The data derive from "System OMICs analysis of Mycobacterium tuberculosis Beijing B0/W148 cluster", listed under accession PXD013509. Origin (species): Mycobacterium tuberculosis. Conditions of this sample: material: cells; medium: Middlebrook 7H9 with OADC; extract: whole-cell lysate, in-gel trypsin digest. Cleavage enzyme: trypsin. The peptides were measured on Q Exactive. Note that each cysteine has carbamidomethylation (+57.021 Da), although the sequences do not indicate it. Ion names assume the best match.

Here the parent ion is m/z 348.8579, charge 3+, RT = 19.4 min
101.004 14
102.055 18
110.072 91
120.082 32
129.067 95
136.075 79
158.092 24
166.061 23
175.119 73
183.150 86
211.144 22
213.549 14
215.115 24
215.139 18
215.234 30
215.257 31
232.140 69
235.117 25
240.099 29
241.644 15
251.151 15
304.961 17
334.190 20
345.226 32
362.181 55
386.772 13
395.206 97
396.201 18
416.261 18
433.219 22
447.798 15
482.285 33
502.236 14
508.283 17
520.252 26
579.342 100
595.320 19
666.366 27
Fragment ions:
175.119: y1 +R
232.140: y2 +G
395.206: y3 +Y
508.283: y4 +L
595.320: y5 +S
666.366: y6 +A
158.092: y1-NH3
215.115: y2-NH3
362.181: b3-NH3
433.219: b4-NH3
520.252: b5-NH3
251.151: int. IH
110.072: immonium H
136.075: immonium Y
Proposed peptides:
* QIHASLYGR [99%]
PTMs: none | Share of listed intensity explained: 47% | Bond coverage: 6 of 8 | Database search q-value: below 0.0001